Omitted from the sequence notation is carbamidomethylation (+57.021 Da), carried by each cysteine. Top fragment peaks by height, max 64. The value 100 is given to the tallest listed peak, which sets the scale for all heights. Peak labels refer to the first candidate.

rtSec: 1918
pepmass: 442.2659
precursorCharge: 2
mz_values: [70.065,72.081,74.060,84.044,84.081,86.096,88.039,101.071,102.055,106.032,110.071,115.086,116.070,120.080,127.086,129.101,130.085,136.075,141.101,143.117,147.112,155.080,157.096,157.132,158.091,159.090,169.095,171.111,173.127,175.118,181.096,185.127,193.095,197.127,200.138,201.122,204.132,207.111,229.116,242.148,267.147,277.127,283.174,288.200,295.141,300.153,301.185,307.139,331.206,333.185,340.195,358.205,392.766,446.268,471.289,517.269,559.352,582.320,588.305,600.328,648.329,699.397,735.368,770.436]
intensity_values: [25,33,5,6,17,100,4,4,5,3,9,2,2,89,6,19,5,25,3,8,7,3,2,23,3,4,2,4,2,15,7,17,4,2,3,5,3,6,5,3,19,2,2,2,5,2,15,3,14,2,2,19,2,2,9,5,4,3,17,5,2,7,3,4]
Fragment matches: 147.112 [y1], 204.132 [y2], 301.185 [y3], 358.205 [y4], 471.289 [y5], 600.328 [y6], 699.397 [y7], 770.436 [y8], 185.127 [b2], 129.101 [y1-H2O], 130.085 [y1-NH3], 283.174 [y3-H2O], 340.195 [y4-H2O], 582.320 [y6-H2O], 157.132 [a2], 127.086 [int. GP-CO], 143.117 [int. AV-CO], 155.080 [int. GP], 171.111 [int. AV], 201.122 [int. VE-CO], 229.116 [int. VE], 300.153 [int. AVE], 70.065 [Imm-P], 72.081 [Imm-V], 84.044 [Imm-E-H2O], 84.081 [Imm-K-NH3], 86.096 [Imm-L/I], 102.055 [Imm-E]
Best hit: LAVEIGPGK - confident
Modifications: none; Chemical formula: C40H70N10O12; Monoisotopic mass: 882.5175 Da; Intensity explained: 56%; Bond coverage: 8 of 8; Protein: tryptophan synthase (TRPB, B7G4U3); Position in protein: 354-362; Species: Phaeodactylum tricornutum; Neutral mass: 882.517 Da
Apparently also in the isolation window: FFAADGVR (2+), giving 175.118 [y1], 295.141 [b2], 331.206 [y3], 517.269 [y5], 588.305 [y6], 735.368 [y7]

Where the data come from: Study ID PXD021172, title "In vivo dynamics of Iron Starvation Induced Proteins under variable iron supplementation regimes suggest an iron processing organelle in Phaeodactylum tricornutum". Sample organism: Phaeodactylum tricornutum. The sample: material: cells. Cleaved with trypsin. These spectra were measured on Q Exactive Plus.